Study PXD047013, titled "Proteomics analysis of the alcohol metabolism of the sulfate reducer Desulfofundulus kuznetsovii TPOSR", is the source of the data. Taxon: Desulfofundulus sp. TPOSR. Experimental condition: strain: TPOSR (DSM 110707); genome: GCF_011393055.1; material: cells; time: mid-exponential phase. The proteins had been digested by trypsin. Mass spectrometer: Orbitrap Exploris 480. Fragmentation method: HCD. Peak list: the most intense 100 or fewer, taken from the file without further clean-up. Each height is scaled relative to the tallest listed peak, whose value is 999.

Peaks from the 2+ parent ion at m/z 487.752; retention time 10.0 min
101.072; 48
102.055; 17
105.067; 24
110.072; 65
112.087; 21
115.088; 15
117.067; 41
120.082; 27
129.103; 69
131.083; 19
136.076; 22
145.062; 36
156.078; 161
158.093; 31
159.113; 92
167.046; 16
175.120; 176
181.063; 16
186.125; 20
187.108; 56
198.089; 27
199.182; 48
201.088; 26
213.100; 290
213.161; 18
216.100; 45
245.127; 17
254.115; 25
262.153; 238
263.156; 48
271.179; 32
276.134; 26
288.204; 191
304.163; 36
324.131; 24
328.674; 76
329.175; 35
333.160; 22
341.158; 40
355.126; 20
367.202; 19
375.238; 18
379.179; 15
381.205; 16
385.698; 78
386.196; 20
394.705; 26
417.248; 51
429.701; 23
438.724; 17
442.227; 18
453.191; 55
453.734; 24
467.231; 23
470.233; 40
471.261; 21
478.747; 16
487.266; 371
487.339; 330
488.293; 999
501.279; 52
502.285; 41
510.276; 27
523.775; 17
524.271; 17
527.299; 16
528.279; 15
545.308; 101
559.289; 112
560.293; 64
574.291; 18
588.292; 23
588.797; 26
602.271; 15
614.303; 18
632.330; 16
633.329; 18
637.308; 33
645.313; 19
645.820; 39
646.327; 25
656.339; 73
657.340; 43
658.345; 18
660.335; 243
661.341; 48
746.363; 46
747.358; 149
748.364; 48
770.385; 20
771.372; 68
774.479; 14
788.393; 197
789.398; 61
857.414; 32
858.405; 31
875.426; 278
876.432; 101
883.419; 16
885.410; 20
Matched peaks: imm. Q = 101.072; imm. E = 102.055; imm. R-NH3 = 112.087; y1-NH3 = 158.093; a2 = 159.113; y1 = 175.120; b2 = 187.108; y2 = 304.163; y6-H2O++ = 385.698; y6-H2O++ M+1 = 386.196; y6++ = 394.705; y3 = 417.248; y7-NH3++ = 429.701; precursor-H2O++ = 478.747; y4-H2O = 527.299; y4-NH3 = 528.279; y4 = 545.308; y5 = 660.335; y5 M+1 = 661.341; y6-H2O = 770.385; y6-NH3 = 771.372; y6 = 788.393; y6 M+1 = 789.398; y7-H2O = 857.414; y7-NH3 = 858.405; y7 = 875.426; y7 M+1 = 876.432
Assignment: VSQDQLER [99%]
Modified residues: none | Elemental formula: C39H67N13O16 | Matched intensity: 29% | Bonds covered: 7 of 7 | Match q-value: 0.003 | Source protein: Maltodextrin phosphorylase (SAMN02745219_00188, A0A1M6AL29) | Residues: 61-68 | Cleavage: one end was not made by the enzyme | Stretches of unproven order: none